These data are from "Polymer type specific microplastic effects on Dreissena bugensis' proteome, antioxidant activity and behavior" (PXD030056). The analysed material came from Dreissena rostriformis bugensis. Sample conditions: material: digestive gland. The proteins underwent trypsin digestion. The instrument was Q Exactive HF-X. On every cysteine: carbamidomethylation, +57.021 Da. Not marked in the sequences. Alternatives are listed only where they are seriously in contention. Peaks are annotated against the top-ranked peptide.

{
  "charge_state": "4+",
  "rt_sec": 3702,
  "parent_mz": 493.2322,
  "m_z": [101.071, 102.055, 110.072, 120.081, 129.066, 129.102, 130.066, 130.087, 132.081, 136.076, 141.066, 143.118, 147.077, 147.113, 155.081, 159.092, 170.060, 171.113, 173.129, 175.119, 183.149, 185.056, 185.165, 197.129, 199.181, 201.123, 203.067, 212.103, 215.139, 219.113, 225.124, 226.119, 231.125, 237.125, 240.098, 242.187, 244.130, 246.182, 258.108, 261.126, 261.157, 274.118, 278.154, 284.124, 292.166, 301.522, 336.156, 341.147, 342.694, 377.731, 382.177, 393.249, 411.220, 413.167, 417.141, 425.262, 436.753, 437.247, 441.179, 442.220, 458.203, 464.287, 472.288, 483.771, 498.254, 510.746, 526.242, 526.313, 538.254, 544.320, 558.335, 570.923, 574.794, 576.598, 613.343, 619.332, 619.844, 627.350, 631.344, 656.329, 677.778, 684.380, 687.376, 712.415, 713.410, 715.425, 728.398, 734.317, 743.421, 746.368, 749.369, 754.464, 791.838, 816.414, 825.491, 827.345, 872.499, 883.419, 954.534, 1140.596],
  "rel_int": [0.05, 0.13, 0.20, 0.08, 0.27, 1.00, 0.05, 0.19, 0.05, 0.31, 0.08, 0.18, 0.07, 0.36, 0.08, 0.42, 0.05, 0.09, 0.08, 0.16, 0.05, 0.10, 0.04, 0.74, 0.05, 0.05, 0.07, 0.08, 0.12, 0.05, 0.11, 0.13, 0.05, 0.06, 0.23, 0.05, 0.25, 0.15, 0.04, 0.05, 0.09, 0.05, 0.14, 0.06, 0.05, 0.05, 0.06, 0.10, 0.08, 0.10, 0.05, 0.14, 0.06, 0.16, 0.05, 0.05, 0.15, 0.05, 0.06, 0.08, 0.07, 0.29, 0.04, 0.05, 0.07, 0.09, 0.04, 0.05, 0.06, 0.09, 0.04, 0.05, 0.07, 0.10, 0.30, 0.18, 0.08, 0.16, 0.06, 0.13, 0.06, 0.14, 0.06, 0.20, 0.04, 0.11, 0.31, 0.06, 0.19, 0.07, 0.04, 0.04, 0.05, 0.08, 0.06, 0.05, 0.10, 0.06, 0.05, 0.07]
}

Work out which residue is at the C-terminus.
Residue: lysine (K).

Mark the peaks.
  147.11 y1
  261.16 y2
  631.34 y5
  746.37 y6
  883.42 y7
  442.22 y7(2+)
  510.75 y8(2+)
  574.79 y9(2+)
  656.33 y10(2+)
  749.37 y11(2+)
  538.25 y12(3+)
  576.60 y13(3+)
  129.10 y1-18
  130.09 y1-17
  244.13 y2-17
  225.12 b2-18
  102.06 a1
  215.14 a2
  417.14 int. DDW
  101.07 immonium Q
  110.07 immonium H
  136.08 immonium Y
  159.09 immonium W

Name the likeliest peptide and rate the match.
#1 ELDDWYKHHDEQLNK - 99%
Probable second peptide in the scan: LKPGEEIVSTLHR/3 at m/z 493.61, with y1 175.12, b2 242.19, y3 425.26, y4 526.31, y5 613.34, y6 712.42, y7 825.49, y8 954.53, y10 1140.60